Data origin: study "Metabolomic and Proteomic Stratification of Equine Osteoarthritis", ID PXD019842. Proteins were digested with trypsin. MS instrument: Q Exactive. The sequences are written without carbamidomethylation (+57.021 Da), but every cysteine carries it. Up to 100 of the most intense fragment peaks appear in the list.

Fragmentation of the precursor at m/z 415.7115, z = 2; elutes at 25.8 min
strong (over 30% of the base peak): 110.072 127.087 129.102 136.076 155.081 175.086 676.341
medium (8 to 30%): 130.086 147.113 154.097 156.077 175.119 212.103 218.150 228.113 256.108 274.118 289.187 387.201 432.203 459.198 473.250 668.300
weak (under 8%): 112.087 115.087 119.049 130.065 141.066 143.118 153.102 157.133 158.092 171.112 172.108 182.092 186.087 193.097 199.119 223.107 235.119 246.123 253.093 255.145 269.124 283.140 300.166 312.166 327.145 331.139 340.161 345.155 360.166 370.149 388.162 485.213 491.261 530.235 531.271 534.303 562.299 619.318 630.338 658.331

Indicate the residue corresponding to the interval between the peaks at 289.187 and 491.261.
The residue mass of tryptophan (W) with oxidation is 202.074, which matches the gap of 202.074.

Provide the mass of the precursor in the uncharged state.
Neutral mass: 829.408 Da; formula: (m/z − 1.00728) × 2.

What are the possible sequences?
  GPGGAW[Oxidation]AAK - 90%

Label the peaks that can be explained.
a2: 127.087
y1-H2O: 129.102
y1-NH3: 130.086
y1: 147.113
b2: 155.081
internal GGA: 186.087
b3: 212.103
y2: 218.150
b4: 269.124
internal PGGA: 283.140
y3: 289.187
a5: 312.166
internal GAW[Oxidation]: 331.139
b5: 340.161
internal AW[Oxidation]A: 345.155
y8++: 387.201
internal GGAW[Oxidation]: 388.162
y4-H2O: 473.250
internal PGGAW[Oxidation]: 485.213
y4: 491.261
y5: 562.299
y6: 619.318
y7: 676.341

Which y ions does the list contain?
y1, y2, y3, y4, y5, y6, y7 and y8.

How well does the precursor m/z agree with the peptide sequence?
m/z (calc) = 415.7114; error = +0.2 ppm.

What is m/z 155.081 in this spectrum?
The ion b2 accounts for m/z 155.081: the first 2 residues (GP), charge 1+.

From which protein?
Serum amyloid A protein (SAA1, P19857), residues 46 to 54 (shared; other genes: 8).